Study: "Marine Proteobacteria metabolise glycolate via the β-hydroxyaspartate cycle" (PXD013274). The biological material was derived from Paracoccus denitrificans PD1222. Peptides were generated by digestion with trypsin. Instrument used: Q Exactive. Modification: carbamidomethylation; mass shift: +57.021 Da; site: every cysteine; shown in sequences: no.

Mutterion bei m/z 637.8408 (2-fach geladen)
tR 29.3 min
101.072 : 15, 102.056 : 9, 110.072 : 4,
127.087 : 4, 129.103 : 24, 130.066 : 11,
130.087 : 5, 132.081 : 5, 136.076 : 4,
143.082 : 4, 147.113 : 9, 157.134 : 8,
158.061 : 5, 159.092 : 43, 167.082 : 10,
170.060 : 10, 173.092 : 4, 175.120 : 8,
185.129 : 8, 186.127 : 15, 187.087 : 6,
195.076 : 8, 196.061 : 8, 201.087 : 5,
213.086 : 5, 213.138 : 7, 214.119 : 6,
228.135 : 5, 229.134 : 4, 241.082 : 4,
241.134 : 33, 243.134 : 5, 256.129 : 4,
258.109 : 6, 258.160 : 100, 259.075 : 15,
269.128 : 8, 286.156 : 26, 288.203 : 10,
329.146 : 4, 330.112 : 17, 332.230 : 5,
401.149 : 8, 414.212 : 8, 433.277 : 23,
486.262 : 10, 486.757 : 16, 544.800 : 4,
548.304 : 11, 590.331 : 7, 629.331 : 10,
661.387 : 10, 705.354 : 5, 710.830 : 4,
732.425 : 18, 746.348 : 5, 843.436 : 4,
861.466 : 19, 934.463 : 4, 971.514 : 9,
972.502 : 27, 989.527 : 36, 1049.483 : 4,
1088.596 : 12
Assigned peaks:
  147.113 y1 +K
  332.230 y3 +GK
  433.277 y4 +T
  548.304 y5 +D
  661.387 y6 +L
  732.425 y7 +A
  861.466 y8 +E
  989.527 y9 +Q
  1088.596 y10 +V
  544.800 y10++
  286.156 b2 +WV
  414.212 b3 +Q
  129.103 y1-H2O
  130.087 y1-NH3
  971.514 y9-H2O
  972.502 y9-NH3
  486.262 y9-H2O++
  486.757 y9-NH3++
  258.160 a2
  629.331 precursor-NH3++
  157.134 int(AL-CO)
  173.092 int(EA-CO)
  185.129 int(AL)
  201.087 int(EA)
  228.135 int(VQ)
  258.109 int(QE)
  329.146 int(QEA)
  101.072 imm(Q)
  102.056 imm(E)
  159.092 imm(W)
Sequence: WVQEALDTGKK (confident)
Bonds covered: 9 of 10
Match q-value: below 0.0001